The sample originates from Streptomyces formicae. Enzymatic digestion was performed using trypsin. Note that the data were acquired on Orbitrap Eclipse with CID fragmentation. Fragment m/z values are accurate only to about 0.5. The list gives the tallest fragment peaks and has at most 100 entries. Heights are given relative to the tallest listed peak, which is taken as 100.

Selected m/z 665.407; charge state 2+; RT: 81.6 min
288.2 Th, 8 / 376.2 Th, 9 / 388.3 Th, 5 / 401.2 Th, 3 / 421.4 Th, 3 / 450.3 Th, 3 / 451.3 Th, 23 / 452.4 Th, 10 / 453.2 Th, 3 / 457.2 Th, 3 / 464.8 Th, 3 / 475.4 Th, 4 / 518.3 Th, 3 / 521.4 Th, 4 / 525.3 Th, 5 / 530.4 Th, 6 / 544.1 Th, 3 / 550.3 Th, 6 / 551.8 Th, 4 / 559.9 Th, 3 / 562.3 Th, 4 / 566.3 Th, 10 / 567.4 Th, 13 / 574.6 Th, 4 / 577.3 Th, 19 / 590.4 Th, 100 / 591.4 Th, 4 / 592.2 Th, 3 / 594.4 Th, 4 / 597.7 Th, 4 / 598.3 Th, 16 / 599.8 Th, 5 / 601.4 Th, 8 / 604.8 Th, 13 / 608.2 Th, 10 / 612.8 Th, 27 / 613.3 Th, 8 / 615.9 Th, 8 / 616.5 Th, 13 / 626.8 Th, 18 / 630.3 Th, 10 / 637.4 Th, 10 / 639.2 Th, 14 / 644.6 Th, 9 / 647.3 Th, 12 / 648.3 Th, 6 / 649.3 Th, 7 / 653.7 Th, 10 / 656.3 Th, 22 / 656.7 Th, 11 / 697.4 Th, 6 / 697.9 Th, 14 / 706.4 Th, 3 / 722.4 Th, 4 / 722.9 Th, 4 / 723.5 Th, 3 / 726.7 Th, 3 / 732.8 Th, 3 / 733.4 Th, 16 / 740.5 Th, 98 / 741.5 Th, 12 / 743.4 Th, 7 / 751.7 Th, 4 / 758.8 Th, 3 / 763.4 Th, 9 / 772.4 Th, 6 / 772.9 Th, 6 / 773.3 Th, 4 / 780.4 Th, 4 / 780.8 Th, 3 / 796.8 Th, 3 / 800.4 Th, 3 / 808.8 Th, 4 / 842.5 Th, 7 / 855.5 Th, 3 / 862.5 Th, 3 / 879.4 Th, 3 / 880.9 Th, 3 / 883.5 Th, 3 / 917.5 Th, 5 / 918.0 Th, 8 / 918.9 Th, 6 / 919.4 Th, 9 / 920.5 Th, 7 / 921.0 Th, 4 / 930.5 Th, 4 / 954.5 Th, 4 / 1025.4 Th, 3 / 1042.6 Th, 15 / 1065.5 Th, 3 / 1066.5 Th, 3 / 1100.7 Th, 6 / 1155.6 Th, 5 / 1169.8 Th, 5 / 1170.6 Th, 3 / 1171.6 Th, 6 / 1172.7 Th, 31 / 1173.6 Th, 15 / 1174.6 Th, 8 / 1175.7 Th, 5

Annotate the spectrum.
288.2 is y2; 530.4 is y4; 740.5 is y6; 855.5 is y7; 954.5 is y8; 376.2 is b1; 475.4 is b2; 590.4 is b3; 800.4 is b5; 1042.6 is b7; 1155.6 is b8; 722.4 is y6-H2O; 562.3 is a3; 656.3 is prec-H2O++; 591.4 is b3 13C; 741.5 is y6 13C

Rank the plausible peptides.
(tmtpro)-AVDPLIELR, secure, 99%

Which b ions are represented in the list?
b1, b2, b3, b5, b7 and b8.

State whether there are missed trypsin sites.
Missed sites: 0.

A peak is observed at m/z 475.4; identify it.
The ion observed at m/z 475.4 is b2. It represents the first 2 residues (AV), charge 1+.